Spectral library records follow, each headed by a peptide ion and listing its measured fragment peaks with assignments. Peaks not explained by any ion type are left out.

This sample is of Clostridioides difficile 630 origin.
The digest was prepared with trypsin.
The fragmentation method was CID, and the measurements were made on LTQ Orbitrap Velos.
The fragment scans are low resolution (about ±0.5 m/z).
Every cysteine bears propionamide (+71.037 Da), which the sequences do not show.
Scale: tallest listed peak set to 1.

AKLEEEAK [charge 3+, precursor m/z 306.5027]
-----
ion 129.1: 0.412 (y1-H2O)
ion 147.1: 0.094 (y1)
ion 200.1: 0.230 (b2 or y2-H2O)
ion 218.2: 0.494 (y2)
ion 221.7: 0.222 (b4 2+)
ion 285.2: 0.646 (a3)
ion 300.5: 0.624 (p-H2O 3+)
ion 347.2: 0.382 (y3)
ion 350.8: 0.700 (b6 2+)
ion 359.8: 0.688 (y6 2+)
ion 423.9: 1.000 (y7 2+)
ion 442.3: 0.144 (b4)
ion 476.2: 0.273 (y4)
-----
Chance of being right: 99%